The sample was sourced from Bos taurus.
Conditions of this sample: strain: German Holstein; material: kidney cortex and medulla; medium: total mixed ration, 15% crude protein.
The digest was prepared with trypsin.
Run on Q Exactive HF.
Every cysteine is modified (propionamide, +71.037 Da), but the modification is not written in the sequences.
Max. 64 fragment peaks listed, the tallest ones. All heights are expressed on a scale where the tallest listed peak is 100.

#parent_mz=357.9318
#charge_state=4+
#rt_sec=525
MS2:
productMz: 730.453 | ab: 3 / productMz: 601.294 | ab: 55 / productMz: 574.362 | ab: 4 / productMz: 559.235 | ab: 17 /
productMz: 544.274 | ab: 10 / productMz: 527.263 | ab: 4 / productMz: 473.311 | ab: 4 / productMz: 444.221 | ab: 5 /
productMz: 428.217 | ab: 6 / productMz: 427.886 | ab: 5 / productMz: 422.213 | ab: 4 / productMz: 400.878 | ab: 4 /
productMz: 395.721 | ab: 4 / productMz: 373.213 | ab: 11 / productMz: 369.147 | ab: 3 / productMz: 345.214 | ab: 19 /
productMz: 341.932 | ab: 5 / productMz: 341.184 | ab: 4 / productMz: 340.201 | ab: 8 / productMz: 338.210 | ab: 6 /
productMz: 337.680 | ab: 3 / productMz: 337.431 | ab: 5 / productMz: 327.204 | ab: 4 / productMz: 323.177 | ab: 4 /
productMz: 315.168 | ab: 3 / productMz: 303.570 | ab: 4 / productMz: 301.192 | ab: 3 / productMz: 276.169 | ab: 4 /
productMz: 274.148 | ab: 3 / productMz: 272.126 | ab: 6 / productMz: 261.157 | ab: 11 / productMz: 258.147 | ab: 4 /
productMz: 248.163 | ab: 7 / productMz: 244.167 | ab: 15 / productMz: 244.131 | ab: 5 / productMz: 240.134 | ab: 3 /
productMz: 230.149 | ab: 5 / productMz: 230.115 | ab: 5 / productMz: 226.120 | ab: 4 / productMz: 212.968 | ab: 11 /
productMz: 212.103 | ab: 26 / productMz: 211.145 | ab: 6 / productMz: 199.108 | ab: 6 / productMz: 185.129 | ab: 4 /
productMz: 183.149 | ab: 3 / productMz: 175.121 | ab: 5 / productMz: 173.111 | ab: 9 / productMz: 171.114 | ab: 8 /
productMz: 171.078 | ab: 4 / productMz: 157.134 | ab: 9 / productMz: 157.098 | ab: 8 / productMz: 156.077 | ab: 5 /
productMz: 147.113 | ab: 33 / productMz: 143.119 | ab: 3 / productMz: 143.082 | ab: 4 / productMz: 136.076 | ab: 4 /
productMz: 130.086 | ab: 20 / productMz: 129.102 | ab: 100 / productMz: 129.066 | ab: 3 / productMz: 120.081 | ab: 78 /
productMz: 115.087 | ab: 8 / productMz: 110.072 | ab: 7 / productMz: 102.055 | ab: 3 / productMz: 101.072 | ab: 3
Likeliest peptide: FKESM(ox)DTTKPTK (confidence 99%)
PTMs: oxidation on M5 | Calculated mass: 1427.6966 Da | Precursor mass error: +1.0 ppm | Explained intensity: 49% | Bond coverage: 9 of 11 | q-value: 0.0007 | From protein: Growth arrest specific 2 (GAS2, A0AAA9TM87) | Residues: 78-89 | Protein's organism: Bos taurus | Order not fixed by the main ion series: E3-M5
Ion assignments: imm(E) 102.055, imm(F) 120.081, y1-H2O 129.102, y1-NH3 130.086, y1 147.113, y3^2+ 173.111, y2-H2O 230.149, y2 248.163, b2 276.169, y3-H2O 327.204, y6^2+ 338.210, prec-CH4SO^4+ 341.932, y3 345.214, b6-NH3^2+ 369.147, y7^2+ 395.721, y11^3+ 427.886, y11^3+ M+1 428.217, y4 473.311, y5 574.362